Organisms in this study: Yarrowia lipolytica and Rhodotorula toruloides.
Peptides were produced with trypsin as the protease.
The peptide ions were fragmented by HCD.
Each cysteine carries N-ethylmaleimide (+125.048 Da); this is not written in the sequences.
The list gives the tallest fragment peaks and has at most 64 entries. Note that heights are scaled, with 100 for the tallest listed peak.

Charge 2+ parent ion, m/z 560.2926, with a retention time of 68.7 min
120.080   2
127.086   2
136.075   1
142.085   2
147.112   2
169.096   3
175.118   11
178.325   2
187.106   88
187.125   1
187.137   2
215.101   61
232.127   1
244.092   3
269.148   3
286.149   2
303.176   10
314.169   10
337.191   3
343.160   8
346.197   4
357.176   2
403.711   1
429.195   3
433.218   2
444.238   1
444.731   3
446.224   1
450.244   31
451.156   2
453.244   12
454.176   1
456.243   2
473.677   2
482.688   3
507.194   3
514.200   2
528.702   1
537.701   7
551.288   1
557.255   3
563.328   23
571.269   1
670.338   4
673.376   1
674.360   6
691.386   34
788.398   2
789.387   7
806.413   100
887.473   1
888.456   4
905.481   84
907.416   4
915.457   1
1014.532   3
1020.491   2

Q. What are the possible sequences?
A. DVVDQLFQR (prob. 0.99)

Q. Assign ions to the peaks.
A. 806.413 -> y6, 187.106 -> a2, 905.481 -> y7, 215.101 -> b2, 691.386 -> y5, 450.244 -> y3, 563.328 -> y4, 453.244 -> y7^2, 175.118 -> y1, 303.176 -> y2, 314.169 -> b3, 343.160 -> VDQ internal, 789.387 -> y6-NH3, 674.360 -> y5-NH3, 888.456 -> y7-NH3, 670.338 -> b6, 346.197 -> y5^2, 444.731 -> y7-NH3^2, 557.255 -> b5, 244.092 -> DQ internal, 429.195 -> b4, 456.243 -> VDQL internal, 357.176 -> DQL internal, 788.398 -> y6-H2O, 120.080 -> imm. F, 286.149 -> y2-NH3, 433.218 -> y3-NH3, 887.473 -> y7-H2O, 444.238 -> y7-H2O^2, 403.711 -> y6^2, 551.288 -> parent-H2O^2

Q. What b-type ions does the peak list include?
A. b2, b3, b4, b5 and b6.

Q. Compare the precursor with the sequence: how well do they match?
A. Theoretical m/z = 560.2933, thus error = -1.2 ppm.

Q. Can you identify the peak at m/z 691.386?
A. The annotation at m/z 691.386 is y5, which stands for the last 5 residues (QLFQR), charge 1+.

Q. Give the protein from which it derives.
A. BY PROTMAP: gi|647401714|emb|CDR48069.1| RHTO0S16e00606g1_1 [Rhodosporidium toruloides] (FGENESH: predicted gene_9.131, A0A0K3CGU6, Rhodotorula toruloides), residues 408 to 416 (other genes whose proteins hold it: 3).